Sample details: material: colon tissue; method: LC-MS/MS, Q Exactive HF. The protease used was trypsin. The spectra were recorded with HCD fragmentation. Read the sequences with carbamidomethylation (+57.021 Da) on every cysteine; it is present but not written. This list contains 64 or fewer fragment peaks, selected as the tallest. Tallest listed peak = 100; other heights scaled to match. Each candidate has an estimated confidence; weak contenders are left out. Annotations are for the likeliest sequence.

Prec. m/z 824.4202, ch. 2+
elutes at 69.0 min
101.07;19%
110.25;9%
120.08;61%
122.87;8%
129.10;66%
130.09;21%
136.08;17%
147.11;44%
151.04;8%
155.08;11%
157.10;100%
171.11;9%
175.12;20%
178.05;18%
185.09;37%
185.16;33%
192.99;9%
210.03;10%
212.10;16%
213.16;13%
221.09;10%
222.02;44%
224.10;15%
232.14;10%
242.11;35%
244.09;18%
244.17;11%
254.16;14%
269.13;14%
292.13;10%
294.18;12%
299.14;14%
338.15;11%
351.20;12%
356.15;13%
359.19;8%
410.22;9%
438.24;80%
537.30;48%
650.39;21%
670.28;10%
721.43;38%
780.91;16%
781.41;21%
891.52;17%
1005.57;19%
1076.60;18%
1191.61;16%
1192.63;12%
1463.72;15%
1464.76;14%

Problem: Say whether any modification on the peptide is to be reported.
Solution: No, there is none to report.

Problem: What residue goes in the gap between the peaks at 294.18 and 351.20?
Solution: The observed gap, 57.02, agrees with the residue mass of glycine (G), 57.02.

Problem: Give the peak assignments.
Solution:
* 120.08 = imm F
* 129.10 = y1-18
* 130.09 = y1-17
* 147.11 = y1
* 155.08 = PG internal
* 157.10 = a2
* 171.11 = GL internal
* 185.09 = b2
* 185.16 = LV-28 internal
* 212.10 = PGG internal
* 213.16 = LV internal
* 224.10 = b3-18
* 242.11 = b3
* 269.13 = PGGG internal
* 292.13 = SGF internal
* 294.18 = y2
* 299.14 = b4
* 338.15 = b5-18
* 351.20 = y3
* 356.15 = b5
* 438.24 = y4
* 537.30 = y5
* 650.39 = y6
* 721.43 = y7
* 780.91 = y17^2+
* 781.41 = y17^2+ isotope
* 1005.57 = y10
* 1076.60 = y11

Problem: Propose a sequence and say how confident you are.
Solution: SPGGGSEANGLALVSGFK (almost certain, 99%)

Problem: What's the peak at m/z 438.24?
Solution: The signal at m/z 438.24 corresponds to y4, namely the last 4 residues (SGFK), charge 1+.

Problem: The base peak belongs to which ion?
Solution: The annotation at m/z 157.10 is a2, which stands for the first 2 residues (SP), charge 1+, minus CO.

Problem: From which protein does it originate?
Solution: Tight junction protein ZO-3 (TJP3, O95049), residues 164 to 181.

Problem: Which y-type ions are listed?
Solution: y1, y2, y3, y4, y5, y6, y7, y10, y11 and y17.